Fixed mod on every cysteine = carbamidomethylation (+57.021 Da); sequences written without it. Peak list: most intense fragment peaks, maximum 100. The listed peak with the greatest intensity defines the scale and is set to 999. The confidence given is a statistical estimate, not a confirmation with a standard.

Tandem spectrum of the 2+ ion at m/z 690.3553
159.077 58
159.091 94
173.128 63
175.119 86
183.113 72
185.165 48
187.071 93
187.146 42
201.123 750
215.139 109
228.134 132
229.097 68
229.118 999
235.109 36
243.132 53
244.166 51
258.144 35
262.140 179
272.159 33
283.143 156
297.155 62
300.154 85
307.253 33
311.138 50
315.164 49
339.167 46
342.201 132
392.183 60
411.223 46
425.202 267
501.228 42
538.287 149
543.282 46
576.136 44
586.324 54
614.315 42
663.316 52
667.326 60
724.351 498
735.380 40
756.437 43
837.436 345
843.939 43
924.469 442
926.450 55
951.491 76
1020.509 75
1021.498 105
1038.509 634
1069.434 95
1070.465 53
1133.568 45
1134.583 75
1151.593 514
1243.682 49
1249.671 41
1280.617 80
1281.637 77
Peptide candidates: {"VEINSLGEIYDK": "99%"}
Modifications: none; Elemental formula: C61H98N14O22; Theoretical neutral mass: 1378.6980 Da; Matched intensity: 74%; Cleavages seen: 9 of 11; Protein match: Type 2 topoisomerase subunit B (gyrB, O67137); Residues: 702-713; Measured neutral mass: 1378.696 Da
Fragment matches: GE-CO internal 159.08, GE internal 187.07, a2 201.12, EI-CO internal 215.14, IN internal 228.13, b2 229.12, EI internal 243.13, SLG internal 258.14, y2 262.14, INS-H2O internal 297.16, LGE internal 300.15, INS internal 315.16, b3 342.20, IYD internal 392.18, y3 425.20, y4 538.29, b5 543.28, y5 667.33, y6 724.35, y7 837.44, y8 924.47, y9-H2O 1020.51, y9 1038.51, y10 1151.59

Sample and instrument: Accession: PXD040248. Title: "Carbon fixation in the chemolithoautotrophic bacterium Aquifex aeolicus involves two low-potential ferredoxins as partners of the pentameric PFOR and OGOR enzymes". Taxonomy: Aquifex aeolicus. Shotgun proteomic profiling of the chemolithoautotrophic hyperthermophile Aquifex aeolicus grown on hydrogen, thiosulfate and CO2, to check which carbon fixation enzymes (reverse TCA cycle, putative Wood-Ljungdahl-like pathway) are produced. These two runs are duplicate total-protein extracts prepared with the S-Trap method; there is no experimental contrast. Recorded for this sample: strain: VF5; material: cells; medium: SME mineral medium with thiosulfate under H2/CO2; time: late exponential phase; extract: total protein extract (5% SDS), S-Trap digestion. The protein sample was treated with trypsin for digestion. Fragmentation: HCD; instrument: Q Exactive.